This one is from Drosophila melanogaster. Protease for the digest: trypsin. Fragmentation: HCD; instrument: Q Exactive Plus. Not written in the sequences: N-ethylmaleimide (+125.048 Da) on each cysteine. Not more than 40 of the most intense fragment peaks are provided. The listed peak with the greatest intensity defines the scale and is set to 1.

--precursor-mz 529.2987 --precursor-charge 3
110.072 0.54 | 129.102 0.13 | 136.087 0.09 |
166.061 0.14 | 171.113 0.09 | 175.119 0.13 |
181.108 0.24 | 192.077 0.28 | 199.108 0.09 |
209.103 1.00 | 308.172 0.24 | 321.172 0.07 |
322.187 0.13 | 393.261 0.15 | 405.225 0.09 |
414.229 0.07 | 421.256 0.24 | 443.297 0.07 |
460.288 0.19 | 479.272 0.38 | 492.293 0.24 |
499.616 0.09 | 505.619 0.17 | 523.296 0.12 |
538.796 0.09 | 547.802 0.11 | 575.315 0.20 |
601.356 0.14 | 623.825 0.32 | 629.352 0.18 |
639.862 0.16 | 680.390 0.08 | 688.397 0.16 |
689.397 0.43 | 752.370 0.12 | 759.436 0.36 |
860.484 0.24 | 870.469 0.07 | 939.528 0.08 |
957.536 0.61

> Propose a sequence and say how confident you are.
AHVLAHPTAIDTIAR
Confidence: 99%

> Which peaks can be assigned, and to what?
209.103 → b2
957.536 → y9
110.072 → H immonium
689.397 → y13(2+)
479.272 → y9(2+)
759.436 → y7
492.293 → b5
181.108 → a2
308.172 → b3
860.484 → y8
421.256 → b4
575.315 → y5
460.288 → y4
629.352 → b6
505.619 → y14(3+)
688.397 → y6
639.862 → y12(2+)
393.261 → a4
601.356 → a6
175.119 → y1
322.187 → int LAH
523.296 → prec-H2O(3+)
547.802 → y10(2+)
199.108 → int PT
538.796 → y10-H2O(2+)
171.113 → int PT-CO
405.225 → b8-H2O(2+)
939.528 → y9-H2O
680.390 → y13-H2O(2+)
414.229 → b8(2+)